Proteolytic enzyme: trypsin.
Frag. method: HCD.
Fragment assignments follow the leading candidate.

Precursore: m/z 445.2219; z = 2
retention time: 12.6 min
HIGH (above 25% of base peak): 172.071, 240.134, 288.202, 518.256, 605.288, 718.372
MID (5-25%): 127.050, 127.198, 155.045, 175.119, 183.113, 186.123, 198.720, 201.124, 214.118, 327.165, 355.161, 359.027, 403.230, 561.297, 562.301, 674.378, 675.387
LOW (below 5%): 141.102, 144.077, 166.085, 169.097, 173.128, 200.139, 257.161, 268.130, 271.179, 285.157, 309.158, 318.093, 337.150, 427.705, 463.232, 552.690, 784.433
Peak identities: {"144.077": "a2+", "155.045": "b2-NH3+", "172.071": "b2+", "173.128": "IS-CO internal", "175.119": "y1+", "183.113": "IS-H2O internal", "201.124": "IS internal", "257.161": "a3+", "268.130": "b3-NH3+", "271.179": "y2-NH3+", "285.157": "b3+", "288.202": "y2+", "318.093": "SDD internal", "355.161": "b4-NH3+", "403.230": "y3+", "518.256": "y4+", "605.288": "y5+", "718.372": "y6+"}
Plausible peptides:
#1 GNISDDIR 99%
Precursor error: -1.0 ppm | Bond coverage: 6 of 7 | Stretches of unproven order: G1-N2